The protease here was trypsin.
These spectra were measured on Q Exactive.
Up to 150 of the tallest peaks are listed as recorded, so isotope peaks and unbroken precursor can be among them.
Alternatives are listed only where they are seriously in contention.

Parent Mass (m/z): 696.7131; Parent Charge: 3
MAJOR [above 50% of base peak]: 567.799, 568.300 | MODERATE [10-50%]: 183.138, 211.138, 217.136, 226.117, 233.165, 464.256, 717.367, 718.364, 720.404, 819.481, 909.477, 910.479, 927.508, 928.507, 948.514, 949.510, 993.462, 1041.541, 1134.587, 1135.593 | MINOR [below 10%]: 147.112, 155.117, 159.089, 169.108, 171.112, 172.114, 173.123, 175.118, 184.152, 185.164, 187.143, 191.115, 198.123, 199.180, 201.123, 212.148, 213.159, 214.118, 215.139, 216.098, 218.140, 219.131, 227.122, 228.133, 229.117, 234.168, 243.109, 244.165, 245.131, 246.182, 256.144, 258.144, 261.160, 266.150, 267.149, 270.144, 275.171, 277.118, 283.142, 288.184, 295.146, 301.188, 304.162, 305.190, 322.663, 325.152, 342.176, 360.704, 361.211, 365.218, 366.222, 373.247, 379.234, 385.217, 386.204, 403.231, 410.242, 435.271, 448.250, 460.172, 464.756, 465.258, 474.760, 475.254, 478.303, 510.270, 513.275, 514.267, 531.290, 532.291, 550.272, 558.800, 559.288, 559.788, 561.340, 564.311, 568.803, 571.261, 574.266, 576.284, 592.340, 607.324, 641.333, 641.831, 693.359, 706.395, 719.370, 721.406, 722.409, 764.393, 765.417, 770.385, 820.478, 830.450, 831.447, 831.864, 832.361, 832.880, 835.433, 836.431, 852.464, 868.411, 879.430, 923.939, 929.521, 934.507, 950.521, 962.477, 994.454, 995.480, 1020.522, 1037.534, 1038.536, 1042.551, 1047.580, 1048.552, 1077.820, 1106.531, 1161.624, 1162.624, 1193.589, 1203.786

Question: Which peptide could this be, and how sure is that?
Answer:
1. IPPAVNQVEVNPLWQQQK [0.99]

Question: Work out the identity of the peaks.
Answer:
* 927.508 = y7
* 717.367 = y5
* 948.514 = b9
* 928.507 = y7 13C
* 720.404 = b7
* 464.256 = y7++
* 1041.541 = y8
* 718.364 = y5 13C
* 819.481 = b8
* 949.510 = b9 13C
* 159.089 = imm W
* 365.218 = int. PPAV
* 531.290 = y4
* 721.406 = b7 13C
* 1161.624 = b11
* 510.270 = int. PAVNQ
* 719.370 = y5 13C2
* 830.450 = y6
* 1162.624 = b11 13C
* 1042.551 = y8 13C
* 464.756 = y7++ 13C
* 478.303 = b5
* 386.204 = y3-NH3
* 514.267 = y4-NH3
* 1047.580 = b10
* 275.171 = y2
* 820.478 = b8 13C
* 385.217 = y3-H2O
* 147.112 = y1
* 379.234 = b4
* 403.231 = y3
* 950.521 = b9 13C2
* 258.144 = y2-NH3
* 831.447 = y6 13C
* 465.258 = y7++ 13C2
* 592.340 = b6
* 722.409 = b7 13C2
* 532.291 = y4 13C
* 571.261 = int. WQQQ
* 342.176 = int. VNQ
* 266.150 = y4++
* 513.275 = y4-H2O
* 366.222 = int. PPAV 13C

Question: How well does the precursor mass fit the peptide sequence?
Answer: The m/z should be 696.7127 in theory, so the error is +0.5 ppm.

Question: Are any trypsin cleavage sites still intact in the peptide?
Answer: No, none.

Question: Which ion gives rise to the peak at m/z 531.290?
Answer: The signal at m/z 531.290 is annotated y4: the last 4 residues (QQQK), charge 1+.

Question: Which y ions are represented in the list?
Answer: y1, y2, y3, y4, y5, y6, y7 and y8.